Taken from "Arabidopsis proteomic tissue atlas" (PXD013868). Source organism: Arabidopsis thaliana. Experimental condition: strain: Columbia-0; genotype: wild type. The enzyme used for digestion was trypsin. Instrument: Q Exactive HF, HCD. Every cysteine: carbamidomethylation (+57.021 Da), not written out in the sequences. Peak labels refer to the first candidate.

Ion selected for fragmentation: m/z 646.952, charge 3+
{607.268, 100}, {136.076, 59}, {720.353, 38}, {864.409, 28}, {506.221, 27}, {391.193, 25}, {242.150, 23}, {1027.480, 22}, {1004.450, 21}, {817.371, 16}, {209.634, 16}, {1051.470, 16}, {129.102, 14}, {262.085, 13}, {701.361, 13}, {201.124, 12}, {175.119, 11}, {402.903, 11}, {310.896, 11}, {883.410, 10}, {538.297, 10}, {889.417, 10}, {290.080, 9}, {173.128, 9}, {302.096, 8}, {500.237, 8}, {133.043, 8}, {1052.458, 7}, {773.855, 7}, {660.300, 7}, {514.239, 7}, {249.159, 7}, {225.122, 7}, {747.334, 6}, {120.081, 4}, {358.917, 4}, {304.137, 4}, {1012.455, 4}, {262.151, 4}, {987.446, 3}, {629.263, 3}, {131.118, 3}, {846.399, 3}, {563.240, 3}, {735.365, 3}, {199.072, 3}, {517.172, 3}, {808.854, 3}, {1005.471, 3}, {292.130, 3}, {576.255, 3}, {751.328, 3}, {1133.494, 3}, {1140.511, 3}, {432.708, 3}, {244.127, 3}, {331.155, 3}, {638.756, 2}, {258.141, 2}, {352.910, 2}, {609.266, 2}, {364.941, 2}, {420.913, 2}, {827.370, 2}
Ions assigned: 175.119 (y1) | 262.151 (y2) | 607.268 (y5) | 304.137 (y5 2+) | 735.365 (y6) | 864.409 (y7) | 432.708 (y7 2+) | 846.399 (y7-H2O) | 136.076 (imm Y)
Rank 1: YEGNPNSGQQEKEESSR
ID confidence: 0.90
Alternative assignments: none
PTMs: none
Molecular formula: C77H119N25O34
Theoretical neutral mass: 1937.8351 Da
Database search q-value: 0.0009
Observed mass: 1937.834 Da
Order not fixed by the main ion series: Y1-Q10, E13-S15
Probably mixed in: CEDGMYYISR (2+, m/z 647.26): 290.080 (b2) | 538.297 (y4) | 701.361 (y5) | 889.417 (y7) | 1004.450 (y8) | 1133.494 (y9)